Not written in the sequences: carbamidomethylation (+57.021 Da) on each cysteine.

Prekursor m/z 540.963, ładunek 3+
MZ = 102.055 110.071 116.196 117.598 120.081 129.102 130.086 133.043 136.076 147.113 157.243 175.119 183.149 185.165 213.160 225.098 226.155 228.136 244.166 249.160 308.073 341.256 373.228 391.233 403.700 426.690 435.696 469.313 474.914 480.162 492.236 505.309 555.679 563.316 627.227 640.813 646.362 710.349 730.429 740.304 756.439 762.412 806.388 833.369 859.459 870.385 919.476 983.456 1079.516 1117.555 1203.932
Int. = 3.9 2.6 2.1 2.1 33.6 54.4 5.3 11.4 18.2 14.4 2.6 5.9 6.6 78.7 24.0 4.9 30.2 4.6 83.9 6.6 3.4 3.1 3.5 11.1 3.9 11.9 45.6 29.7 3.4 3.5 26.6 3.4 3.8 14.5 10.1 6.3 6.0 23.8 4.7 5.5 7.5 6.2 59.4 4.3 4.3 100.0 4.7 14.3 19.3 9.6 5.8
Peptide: KVIYGSNENFPKPK
P(correct): 99%
Modified residues: none
Molecular formula: C75H117N19O21
Share of listed intensity explained: 36%
Bond coverage: 7 of 13
Organism: Drosophila melanogaster
Observed mass: 1619.867 Da
Peak annotations: 102.055 is immonium E; 120.081 is immonium F; 129.102 is y1-H2O; 130.086 is y1-NH3; 136.076 is immonium Y; 147.113 is y1; 226.155 is y2-H2O; 244.166 is y2; 341.256 is b3; 469.313 is y4; 640.813 is y11 2+; 730.429 is y6; 762.412 is b7; 859.459 is y7; 1117.555 is y10
Further peaks fit a co-eluting peptide: VLCM[Oxidation]TAFPK, 2+, precursor 541.77. Ions: 213.160 is b2; 391.233 is y3; 563.316 is y5; 710.349 is y6; 870.385 is y7

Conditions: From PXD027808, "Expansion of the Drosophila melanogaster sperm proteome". The sample analysed here came from Drosophila melanogaster. Proteomic analysis of sperm isolated from seminal vesicles of Drosophila melanogaster males to expand the sperm proteome. Sperm came from 7-day-old virgin and mated males, about 300 males pooled per replicate, with two biological replicates per condition planned. Sperm in LDS buffer with reducing agent, 1D SDS-PAGE, in-gel trypsin digestion; nano C18 EASY-spray column, 120 min acetonitrile gradient; Q Exactive, data-dependent Top 20 MS/MS. Recorded for this sample: strain: w1118; material: sperm from seminal vesicles; time: 7 days old; medium: cornmeal medium. Enzymatic digestion was performed using trypsin. Data were collected on Q Exactive.